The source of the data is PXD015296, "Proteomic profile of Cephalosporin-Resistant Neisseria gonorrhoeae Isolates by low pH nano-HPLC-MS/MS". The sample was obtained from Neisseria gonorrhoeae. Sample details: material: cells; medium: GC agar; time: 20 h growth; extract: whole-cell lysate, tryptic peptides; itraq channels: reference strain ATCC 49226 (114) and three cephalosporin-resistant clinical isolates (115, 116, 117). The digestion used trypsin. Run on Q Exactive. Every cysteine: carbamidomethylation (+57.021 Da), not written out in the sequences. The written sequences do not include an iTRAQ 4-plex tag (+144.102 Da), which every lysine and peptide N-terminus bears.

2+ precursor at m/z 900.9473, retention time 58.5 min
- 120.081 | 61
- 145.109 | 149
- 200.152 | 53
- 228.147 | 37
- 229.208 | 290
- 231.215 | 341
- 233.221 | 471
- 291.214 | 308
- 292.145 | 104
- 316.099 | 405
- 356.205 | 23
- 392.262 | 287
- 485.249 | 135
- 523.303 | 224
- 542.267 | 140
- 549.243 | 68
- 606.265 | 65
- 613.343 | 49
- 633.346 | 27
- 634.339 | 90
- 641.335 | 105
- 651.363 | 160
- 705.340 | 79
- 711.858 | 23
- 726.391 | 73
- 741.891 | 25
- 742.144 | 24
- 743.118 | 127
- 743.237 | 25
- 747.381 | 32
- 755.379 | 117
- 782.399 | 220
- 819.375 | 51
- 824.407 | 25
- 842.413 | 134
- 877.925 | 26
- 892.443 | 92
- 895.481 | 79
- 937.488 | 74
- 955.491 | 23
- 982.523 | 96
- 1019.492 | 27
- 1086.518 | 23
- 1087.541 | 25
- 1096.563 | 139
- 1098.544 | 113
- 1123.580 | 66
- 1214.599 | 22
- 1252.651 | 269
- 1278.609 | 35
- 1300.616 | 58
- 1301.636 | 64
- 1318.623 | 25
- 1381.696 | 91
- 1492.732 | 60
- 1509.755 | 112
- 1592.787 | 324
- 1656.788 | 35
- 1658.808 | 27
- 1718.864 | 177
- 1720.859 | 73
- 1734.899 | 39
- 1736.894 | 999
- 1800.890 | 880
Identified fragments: 291.21 y1 +K | 392.26 y2 +T | 523.30 y3 +M | 651.36 y4 +Q | 782.40 y5 +M | 895.48 y6 +L | 982.52 y7 +S | 1096.56 y8 +N | 1252.65 y10 +GV | 1381.70 y11 +E | 1509.76 y12 +Q | 755.38 y12^2 | 292.15 b1 +M(+15.99) | 549.24 b3 +QE | 606.27 b4 +G | 705.34 b5 +V | 819.38 b6 +N | 1019.49 b8 +SL | 1278.61 b10 +MQ | 633.35 y4-H2O | 634.34 y4-NH3 | 1492.73 y12-NH3 | 356.21 b2-CH4SO | 485.25 b3-CH4SO | 542.27 b4-CH4SO | 641.34 b5-CH4SO | 842.41 b7-CH4SO | 955.49 b8-CH4SO | 1214.60 b10-CH4SO | 892.44 precursor-NH3^2 | 1800.89 precursor | 145.11 tag ion
Plausible peptides:
1. M(+15.99)QEGVNSLMQMTK (99%)
PTMs: oxidation on M1; Formula: C68[13C]6H129N19[15N]2O24S3; Intensity explained: 51%; Backbone bonds with an ion: 12 of 12; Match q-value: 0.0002; Residues the ladder does not order: none